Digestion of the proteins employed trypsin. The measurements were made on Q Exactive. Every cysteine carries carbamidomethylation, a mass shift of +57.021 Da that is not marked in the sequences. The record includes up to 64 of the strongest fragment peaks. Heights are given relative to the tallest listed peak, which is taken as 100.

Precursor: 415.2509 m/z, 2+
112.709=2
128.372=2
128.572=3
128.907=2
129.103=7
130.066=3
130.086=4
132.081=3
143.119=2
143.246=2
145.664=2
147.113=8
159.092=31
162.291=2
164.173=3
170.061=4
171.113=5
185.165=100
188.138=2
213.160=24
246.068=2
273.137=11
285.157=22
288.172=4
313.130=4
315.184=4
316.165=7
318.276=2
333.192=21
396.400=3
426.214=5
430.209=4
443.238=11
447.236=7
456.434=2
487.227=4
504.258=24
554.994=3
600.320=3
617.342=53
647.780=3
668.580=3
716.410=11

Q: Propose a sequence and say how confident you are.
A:
  LVLGNWK (firm)

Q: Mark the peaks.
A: 129.10: y1-H2O | 130.09: y1-NH3 | 143.12: int(LG-CO) | 147.11: y1 | 159.09: Imm-W | 171.11: int(LG) | 185.17: a2 | 213.16: b2 | 285.16: int(LGN) | 315.18: y2-H2O | 316.17: y2-NH3 | 333.19: y2 | 430.21: y3-NH3 | 447.24: y3 | 487.23: y4-NH3 | 504.26: y4 | 600.32: y5-NH3 | 617.34: y5 | 716.41: y6